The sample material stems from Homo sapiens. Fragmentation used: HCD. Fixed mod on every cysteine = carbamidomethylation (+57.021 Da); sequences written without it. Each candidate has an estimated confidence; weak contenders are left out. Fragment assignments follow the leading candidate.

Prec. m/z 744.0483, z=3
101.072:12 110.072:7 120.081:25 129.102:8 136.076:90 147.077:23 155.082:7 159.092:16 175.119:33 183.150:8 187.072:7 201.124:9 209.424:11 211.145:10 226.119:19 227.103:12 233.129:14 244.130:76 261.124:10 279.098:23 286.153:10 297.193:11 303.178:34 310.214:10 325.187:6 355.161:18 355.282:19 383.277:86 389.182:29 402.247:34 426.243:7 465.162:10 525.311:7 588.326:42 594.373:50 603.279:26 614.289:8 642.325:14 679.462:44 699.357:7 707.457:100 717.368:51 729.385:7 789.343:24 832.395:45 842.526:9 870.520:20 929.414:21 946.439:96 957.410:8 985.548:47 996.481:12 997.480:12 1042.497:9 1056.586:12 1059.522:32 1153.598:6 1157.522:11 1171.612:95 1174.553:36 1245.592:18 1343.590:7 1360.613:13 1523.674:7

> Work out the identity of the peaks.
y1 = 175.119, y2 = 303.178, y3 = 402.247, y4 = 588.326, y5 = 717.368, y6 = 832.395, y7 = 946.439, y8 = 1059.522, y9 = 1174.553, y10 = 1245.592, y11 = 1360.613, y12 = 1523.674, b3 = 383.277, b6 = 594.373, b7 = 707.457, b8 = 870.520, b9 = 985.548, b10 = 1056.586, b11 = 1171.612, y2-NH3 = 286.153, y5-H2O = 699.357, y7-NH3 = 929.414, y8-NH3 = 1042.497, y9-NH3 = 1157.522, y10-H2O(2+) = 614.289, y11-NH3 = 1343.590, b11-H2O = 1153.598, a3 = 355.282, a7 = 679.462, a8 = 842.526, internal PG = 155.082, internal IP-CO = 183.150, internal N[Deamidated]A = 187.072, internal IP = 211.145, internal YN[Deamidated] = 279.098, internal IPGG = 325.187, internal YN[Deamidated]AD = 465.162, internal PGGIYN[Deamidated] = 603.279, Q immonium = 101.072, Y immonium = 136.076, W immonium = 159.092

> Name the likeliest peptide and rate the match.
RIIPGGIYN[Deamidated]ADLNDEWVQR - 99%

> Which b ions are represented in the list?
b3, b6, b7, b8, b9, b10 and b11.

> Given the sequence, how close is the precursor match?
From the calculated m/z, 744.0466, an error of +2.3 ppm follows.